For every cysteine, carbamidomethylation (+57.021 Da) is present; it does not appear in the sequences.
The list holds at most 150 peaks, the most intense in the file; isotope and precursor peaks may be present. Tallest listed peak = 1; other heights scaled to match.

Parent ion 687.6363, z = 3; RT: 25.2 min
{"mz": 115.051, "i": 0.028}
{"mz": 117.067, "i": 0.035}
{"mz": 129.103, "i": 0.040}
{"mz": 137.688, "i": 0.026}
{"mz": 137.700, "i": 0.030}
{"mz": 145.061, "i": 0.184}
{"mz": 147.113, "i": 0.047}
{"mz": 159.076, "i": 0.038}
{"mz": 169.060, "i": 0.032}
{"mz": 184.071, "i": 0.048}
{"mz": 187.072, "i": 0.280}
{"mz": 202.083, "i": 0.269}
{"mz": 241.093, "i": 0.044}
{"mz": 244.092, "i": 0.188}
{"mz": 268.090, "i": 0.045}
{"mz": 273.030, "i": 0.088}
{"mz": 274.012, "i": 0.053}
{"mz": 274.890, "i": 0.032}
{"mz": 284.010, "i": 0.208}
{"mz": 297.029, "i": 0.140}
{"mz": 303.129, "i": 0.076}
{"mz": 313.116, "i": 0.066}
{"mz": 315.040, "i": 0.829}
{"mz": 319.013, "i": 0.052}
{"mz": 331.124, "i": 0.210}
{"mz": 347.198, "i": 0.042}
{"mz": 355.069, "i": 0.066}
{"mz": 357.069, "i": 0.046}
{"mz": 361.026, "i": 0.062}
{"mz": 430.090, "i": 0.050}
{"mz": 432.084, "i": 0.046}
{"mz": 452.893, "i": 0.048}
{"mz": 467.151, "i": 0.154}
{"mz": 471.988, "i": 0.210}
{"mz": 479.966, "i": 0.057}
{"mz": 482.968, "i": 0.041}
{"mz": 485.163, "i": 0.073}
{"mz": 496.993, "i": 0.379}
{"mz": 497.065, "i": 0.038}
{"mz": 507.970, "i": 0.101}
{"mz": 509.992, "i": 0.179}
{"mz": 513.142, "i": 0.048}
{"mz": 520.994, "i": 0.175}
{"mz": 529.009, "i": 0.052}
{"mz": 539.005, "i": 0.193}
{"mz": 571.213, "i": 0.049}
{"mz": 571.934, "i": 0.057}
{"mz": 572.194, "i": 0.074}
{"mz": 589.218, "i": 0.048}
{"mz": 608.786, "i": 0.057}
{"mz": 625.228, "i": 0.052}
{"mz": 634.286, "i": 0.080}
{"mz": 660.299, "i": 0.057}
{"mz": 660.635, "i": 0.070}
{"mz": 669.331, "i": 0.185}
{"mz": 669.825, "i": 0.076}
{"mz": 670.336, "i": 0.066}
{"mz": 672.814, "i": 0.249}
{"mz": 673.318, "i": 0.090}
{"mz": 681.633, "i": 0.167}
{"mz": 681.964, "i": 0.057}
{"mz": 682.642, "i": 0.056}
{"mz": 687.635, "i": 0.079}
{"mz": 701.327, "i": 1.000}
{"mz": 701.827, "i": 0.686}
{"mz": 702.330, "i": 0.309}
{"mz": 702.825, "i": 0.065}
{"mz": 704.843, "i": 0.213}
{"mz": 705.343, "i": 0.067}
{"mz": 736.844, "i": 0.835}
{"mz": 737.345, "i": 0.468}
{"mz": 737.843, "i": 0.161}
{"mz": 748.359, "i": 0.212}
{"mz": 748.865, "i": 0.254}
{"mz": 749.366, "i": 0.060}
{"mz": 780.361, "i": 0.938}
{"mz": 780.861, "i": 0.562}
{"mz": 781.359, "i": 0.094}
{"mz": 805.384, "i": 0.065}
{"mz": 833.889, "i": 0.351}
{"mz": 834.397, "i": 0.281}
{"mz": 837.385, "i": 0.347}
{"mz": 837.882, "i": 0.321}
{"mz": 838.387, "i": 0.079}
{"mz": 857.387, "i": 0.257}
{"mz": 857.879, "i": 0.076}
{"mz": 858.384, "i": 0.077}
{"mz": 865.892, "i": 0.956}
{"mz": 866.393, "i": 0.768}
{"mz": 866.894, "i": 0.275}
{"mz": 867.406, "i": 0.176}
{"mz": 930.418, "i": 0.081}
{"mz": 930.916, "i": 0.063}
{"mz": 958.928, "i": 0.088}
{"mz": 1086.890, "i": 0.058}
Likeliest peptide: SGGEGNSAGGAERPGPM(ox)GEAEK, probability 0.99
Mods: oxidation on M17
Formula: C80H129N27O35S
Monoisotopic mass: 2059.8865 Da
Mass error: +0.3 ppm
Share of listed intensity explained: 74%
Cleavages seen: 10 of 21
Measured neutral mass: 2059.887 Da
Stretches of unproven order: S1-G2, G10-A11, E12-E21
Fragment annotation: 115.051 is int GG, 117.067 is a(2), 129.103 is y(1)-H2O, 145.061 is b(2), 147.113 is y(1), 159.076 is int SA, 169.060 is int GE-H2O, 184.071 is b(3)-H2O, 187.072 is int GE, 202.083 is b(3), 244.092 is int GGE, 303.129 is a(4), 313.116 is b(4)-H2O, 331.124 is b(4), 485.163 is b(6)-NH3, 571.213 is b(7)-H2O, 572.194 is b(7)-NH3, 589.218 is b(7), 608.786 is y(11)++, 669.331 is y(14)-CH4SO++, 672.814 is y(13)++, 673.318 is y(13)++ isotope, 681.633 is precursor-H2O+++, 681.964 is precursor-H2O+++ isotope, 687.635 is precursor+++, 701.327 is y(14)++, 701.827 is y(14)++ isotope, 702.330 is y(14)++ 2nd isotope, 702.825 is y(14)++ 3rd isotope, 704.843 is y(15)-CH4SO++, 705.343 is y(15)-CH4SO++ isotope, 736.844 is y(15)++, 737.345 is y(15)++ isotope, 737.843 is y(15)++ 2nd isotope, 748.359 is y(16)-CH4SO++, 748.865 is y(16)-CH4SO++ isotope, 749.366 is y(16)-CH4SO++ 2nd isotope, 780.361 is y(16)++, 780.861 is y(16)++ isotope, 781.359 is y(16)++ 2nd isotope, 805.384 is y(17)-CH4SO++, 833.889 is y(18)-CH4SO++, 834.397 is y(18)-CH4SO++ isotope, 837.385 is y(17)++, 837.882 is y(17)++ isotope, 838.387 is y(17)++ 2nd isotope, 857.387 is y(18)-NH3++, 865.892 is y(18)++, 866.393 is y(18)++ isotope, 866.894 is y(18)++ 2nd isotope, 930.418 is y(19)++, 930.916 is y(19)++ isotope, 958.928 is y(20)++

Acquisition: The origin of the sample is Homo sapiens. Acquired with HCD fragmentation.